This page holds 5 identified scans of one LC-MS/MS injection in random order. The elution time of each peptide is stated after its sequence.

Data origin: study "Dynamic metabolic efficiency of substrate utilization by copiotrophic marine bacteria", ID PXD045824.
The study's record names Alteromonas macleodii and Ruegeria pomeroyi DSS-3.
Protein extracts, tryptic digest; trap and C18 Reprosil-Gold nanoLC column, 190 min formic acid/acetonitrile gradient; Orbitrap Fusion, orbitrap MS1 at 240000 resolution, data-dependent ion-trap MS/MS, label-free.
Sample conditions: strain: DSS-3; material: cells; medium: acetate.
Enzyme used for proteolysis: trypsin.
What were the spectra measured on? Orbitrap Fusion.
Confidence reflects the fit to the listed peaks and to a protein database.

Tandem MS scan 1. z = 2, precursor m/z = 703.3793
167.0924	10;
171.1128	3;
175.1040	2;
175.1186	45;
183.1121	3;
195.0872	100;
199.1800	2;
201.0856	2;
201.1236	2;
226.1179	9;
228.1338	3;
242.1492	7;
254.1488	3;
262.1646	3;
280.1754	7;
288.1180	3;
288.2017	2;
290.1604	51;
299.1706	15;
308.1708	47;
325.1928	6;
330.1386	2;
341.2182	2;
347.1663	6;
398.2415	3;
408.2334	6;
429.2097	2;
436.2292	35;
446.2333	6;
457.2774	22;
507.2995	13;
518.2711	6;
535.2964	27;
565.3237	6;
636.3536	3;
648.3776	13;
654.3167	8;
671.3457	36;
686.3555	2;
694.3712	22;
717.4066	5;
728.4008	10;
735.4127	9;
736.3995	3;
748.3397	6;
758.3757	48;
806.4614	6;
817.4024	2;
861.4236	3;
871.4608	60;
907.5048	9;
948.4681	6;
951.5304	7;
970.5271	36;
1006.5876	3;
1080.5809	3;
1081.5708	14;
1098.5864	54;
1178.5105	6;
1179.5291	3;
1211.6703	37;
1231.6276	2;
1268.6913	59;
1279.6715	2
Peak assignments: 175.1186 [y1+ +R]; 347.1663 [y3+ +GD]; 446.2333 [y4+ +V]; 671.3457 [y6+ +PQ]; 758.3757 [y7+ +S]; 871.4608 [y8+ +L]; 970.5271 [y9+ +V]; 1098.5864 [y10+ +Q]; 1211.6703 [y11+ +I]; 1268.6913 [y12+ +G]; 195.0872 [b2+ +HG]; 308.1708 [b3+ +I]; 436.2292 [b4+ +Q]; 535.2964 [b5+ +V]; 648.3776 [b6+ +L]; 735.4127 [b7+ +S]; 330.1386 [y3-NH3+]; 429.2097 [y4-NH3+]; 654.3167 [y6-NH3+]; 1080.5809 [y10-H2O+]; 290.1604 [b3-H2O+]; 518.2711 [b5-NH3+]; 717.4066 [b7-H2O+]; 167.0924 [a2+]; 280.1754 [a3+]; 408.2334 [a4+]; 507.2995 [a5+]; 694.3712 [parent-H2O++]; 171.1128 [int(GI)]; 183.1121 [int(LS-H2O)]; 201.1236 [int(LS)]; 226.1179 [int(PQ)]; 228.1338 [int(QV)]; 242.1492 [int(IQ)]; 299.1706 [int(GIQ)]; 341.2182 [int(IQV)]; 398.2415 [int(GIQV)]
Best candidate: HGIQVLSPQVGDR
Confidence in the match: 99%
RT: 65.5 min

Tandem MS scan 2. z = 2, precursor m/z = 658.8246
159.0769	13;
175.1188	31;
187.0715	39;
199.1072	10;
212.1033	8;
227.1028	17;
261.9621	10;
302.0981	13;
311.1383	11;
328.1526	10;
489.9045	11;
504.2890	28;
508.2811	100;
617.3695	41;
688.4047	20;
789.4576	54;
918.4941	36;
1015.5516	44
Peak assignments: 175.1188 [y1+ +R]; 504.2890 [y4+ +SNK]; 617.3695 [y5+ +L]; 688.4047 [y6+ +A]; 789.4576 [y7+ +T]; 918.4941 [y8+ +E]; 1015.5516 [y9+ +P]; 508.2811 [y9++]; 187.0715 [b2+ +DA]; 302.0981 [b3+ +D]; 159.0769 [a2+]; 199.1072 [int(PE-CO)]; 227.1028 [int(PE)]; 328.1526 [int(PET)]
Best candidate: DADPETALSNKR
Confidence in the match: 99%
RT: 47.6 min

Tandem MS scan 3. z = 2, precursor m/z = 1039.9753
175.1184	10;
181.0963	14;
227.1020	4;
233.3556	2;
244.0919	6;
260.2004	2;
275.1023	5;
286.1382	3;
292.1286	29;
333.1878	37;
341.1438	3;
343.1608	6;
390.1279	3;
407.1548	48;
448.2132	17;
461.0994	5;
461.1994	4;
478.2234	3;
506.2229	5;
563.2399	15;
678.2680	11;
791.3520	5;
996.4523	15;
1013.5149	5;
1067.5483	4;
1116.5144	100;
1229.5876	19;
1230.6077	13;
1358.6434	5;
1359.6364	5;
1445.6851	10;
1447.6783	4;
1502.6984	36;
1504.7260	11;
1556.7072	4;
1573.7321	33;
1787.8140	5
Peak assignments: 175.1184 [y1+ +R]; 333.1878 [y3+ +GT]; 448.2132 [y4+ +D]; 563.2399 [y5+ +D]; 678.2680 [y6+ +D]; 791.3520 [y7+ +I]; 1116.5144 [y10+ +PEV]; 1229.5876 [y11+ +I]; 1358.6434 [y12+ +E]; 1445.6851 [y13+ +S]; 1502.6984 [y14+ +G]; 1573.7321 [y15+ +A]; 1787.8140 [y17+ +DV]; 292.1286 [b2+ +YQ]; 407.1548 [b3+ +D]; 506.2229 [b4+ +V]; 1556.7072 [y15-NH3+]; 275.1023 [b2-NH3+]; 390.1279 [b3-NH3+]; 227.1020 [int(PE)]; 244.0919 [int(QD)]; 286.1382 [int(DVA)]; 343.1608 [int(QDV)]; 1359.6364 [y12+ iso1]
Best candidate: YQDVAGSEIPEVIDDDGTR
Confidence in the match: 99%
RT: 92.2 min

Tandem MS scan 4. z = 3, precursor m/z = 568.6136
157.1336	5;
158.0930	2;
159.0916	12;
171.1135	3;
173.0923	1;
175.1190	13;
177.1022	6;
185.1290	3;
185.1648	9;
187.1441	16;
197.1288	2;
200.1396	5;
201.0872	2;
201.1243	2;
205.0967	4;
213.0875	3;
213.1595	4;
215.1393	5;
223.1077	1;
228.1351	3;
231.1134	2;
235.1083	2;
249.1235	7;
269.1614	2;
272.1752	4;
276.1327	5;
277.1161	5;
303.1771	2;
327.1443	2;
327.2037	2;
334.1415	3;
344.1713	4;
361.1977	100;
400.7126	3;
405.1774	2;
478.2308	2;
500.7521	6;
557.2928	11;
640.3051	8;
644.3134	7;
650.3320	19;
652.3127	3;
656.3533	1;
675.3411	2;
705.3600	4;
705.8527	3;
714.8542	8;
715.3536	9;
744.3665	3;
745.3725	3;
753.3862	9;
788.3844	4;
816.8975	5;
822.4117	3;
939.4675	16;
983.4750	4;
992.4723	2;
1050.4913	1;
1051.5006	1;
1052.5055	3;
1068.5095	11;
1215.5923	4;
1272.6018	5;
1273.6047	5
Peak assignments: 175.1190 [y1+ +R]; 361.1977 [y2+ +W]; 644.3134 [y5+ +PAD]; 400.7126 [y6++ +R]; 500.7521 [y8++ +AE]; 557.2928 [y9++ +L]; 650.3320 [y10++ +W]; 714.8542 [y11++ +E]; 788.3844 [y12++ +F]; 816.8975 [y13++ +G]; 276.1327 [b3+ +AGF]; 405.1774 [b4+ +E]; 158.0930 [y1-NH3+]; 344.1713 [y2-NH3+]; 983.4750 [y8-NH3+]; 705.8527 [y11-H2O++]; 157.1336 [int(LA-CO)]; 173.0923 [int(AE-CO)]; 177.1022 [int(GF-CO)]; 185.1290 [int(LA)]; 201.0872 [int(AE)]; 205.0967 [int(GF)]; 249.1235 [int(FE-CO)]; 277.1161 [int(FE)]; 334.1415 [int(GFE)]; 159.0916 [W immonium]; 715.3536 [y11++ iso1]
Best candidate: AGFEWLAERPADWR
Confidence in the match: 99%
RT: 110.7 min

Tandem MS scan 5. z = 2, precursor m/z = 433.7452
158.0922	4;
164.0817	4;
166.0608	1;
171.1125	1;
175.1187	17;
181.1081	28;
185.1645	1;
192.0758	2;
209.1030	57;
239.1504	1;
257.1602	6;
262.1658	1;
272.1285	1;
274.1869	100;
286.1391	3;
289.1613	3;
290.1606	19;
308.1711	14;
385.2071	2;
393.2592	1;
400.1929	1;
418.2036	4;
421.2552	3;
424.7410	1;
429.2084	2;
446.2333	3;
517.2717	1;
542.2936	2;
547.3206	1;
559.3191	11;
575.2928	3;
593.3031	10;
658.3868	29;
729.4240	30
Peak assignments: 175.1187 [y1+ +R]; 274.1869 [y2+ +V]; 446.2333 [y4+ +GD]; 559.3191 [y5+ +I]; 658.3868 [y6+ +V]; 729.4240 [y7+ +A]; 209.1030 [b2+ +HA]; 308.1711 [b3+ +V]; 421.2552 [b4+ +I]; 593.3031 [b6+ +GD]; 158.0922 [y1-NH3+]; 257.1602 [y2-NH3+]; 429.2084 [y4-NH3+]; 542.2936 [y5-NH3+]; 290.1606 [b3-H2O+]; 575.2928 [b6-H2O+]; 181.1081 [a2+]; 393.2592 [a4+]; 424.7410 [parent-H2O++]; 171.1125 [int(AV)]; 286.1391 [int(IGD)]; 385.2071 [int(VIGD)]
Best candidate: HAVIGDVR
Confidence in the match: 99%
RT: 39.7 min